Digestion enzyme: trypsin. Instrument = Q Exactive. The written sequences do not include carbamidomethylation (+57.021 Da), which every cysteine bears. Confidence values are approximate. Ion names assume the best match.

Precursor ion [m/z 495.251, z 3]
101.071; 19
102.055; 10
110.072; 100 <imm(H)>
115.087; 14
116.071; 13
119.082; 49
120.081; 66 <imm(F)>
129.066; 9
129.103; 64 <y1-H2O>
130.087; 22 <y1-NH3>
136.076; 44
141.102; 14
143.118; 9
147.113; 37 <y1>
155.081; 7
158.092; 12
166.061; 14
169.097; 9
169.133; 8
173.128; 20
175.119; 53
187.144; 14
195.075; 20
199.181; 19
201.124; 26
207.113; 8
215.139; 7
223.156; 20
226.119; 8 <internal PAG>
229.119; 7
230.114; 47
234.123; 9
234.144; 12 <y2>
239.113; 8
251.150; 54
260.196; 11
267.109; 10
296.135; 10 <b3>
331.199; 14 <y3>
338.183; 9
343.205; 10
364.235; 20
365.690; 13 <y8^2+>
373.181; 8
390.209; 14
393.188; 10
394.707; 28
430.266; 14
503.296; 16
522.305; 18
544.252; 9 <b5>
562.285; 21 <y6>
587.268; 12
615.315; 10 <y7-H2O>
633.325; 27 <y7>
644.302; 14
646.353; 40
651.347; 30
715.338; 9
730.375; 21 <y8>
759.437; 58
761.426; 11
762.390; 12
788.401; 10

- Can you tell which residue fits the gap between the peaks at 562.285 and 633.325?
  Difference 71.040, in line with alanine (A) (residue mass 71.037).

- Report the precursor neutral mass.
  1482.731 Da, where the mass equals 3 times (m/z − 1.00728).

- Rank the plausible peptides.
  1. TGHFTPIPAGSSPSK: strong